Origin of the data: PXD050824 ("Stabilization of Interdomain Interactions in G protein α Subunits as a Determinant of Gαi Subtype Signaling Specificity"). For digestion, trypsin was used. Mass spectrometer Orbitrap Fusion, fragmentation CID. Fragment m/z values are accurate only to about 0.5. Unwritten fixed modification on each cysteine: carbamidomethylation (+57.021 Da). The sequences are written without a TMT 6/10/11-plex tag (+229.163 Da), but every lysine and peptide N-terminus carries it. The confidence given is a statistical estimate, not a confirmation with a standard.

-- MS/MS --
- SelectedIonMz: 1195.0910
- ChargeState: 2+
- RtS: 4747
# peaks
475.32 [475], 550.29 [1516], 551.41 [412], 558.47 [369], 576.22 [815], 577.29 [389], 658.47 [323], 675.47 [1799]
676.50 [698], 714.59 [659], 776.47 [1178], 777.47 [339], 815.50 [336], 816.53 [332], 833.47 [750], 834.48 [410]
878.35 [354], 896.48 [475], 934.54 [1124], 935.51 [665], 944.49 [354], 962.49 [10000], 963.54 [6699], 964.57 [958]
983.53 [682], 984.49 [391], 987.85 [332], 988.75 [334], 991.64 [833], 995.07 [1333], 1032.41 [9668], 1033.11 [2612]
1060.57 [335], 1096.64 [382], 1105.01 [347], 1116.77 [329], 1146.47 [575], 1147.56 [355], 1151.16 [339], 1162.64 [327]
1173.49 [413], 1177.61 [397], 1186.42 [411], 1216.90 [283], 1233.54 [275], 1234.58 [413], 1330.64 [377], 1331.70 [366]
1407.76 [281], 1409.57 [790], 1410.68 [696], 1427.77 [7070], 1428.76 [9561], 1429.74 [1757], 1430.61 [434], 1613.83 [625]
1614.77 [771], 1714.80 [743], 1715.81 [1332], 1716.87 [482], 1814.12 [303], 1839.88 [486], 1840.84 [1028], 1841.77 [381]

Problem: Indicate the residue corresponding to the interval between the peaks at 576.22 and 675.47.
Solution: Difference 99.25, in line with valine (V) (residue mass 99.07).

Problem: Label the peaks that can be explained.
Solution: y_3 +SSK at 550.29, y_7 at 896.48, y_8 +S at 983.53, y_9 +Y at 1146.47, y_10 +S at 1233.54, y_11 +P at 1330.64, y_12 +P at 1427.77, y_12^2 at 714.59, y_14 +GE at 1613.83, y_15 +T at 1714.80, b_3 +SSA at 475.32, b_4 +T at 576.22, b_5 +V at 675.47, b_6 +T at 776.47, b_7 +G at 833.47, b_8 +E at 962.49, b_17 at 1839.88, b_4-H2O at 558.47, b_7-H2O at 815.50, b_8-H2O at 944.49, a_8 at 934.54, y_3 13C at 551.41, b_4 13C at 577.29, b_5 13C at 676.50, b_6 13C at 777.47, b_7 13C at 834.48, b_8 13C at 963.54, y_8 13C at 984.49, y_9 13C at 1147.56, y_11 13C at 1331.70, y_14 13C at 1614.77

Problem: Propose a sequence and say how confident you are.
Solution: SSATVTGEPPSYSSGSDSSK
How sure: 99%
Lower-ranked matches: none found

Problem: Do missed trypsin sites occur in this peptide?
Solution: It has none.

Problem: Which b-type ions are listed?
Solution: b3, b4, b5, b6, b7, b8 and b17.

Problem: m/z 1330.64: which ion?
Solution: The signal at m/z 1330.64 is annotated y_11: the last 11 residues (PSYSSGSDSSK), charge 1+.

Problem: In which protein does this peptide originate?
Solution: Nuclear pore complex protein Nup214 (NUP214, P35658), residues 491 to 510.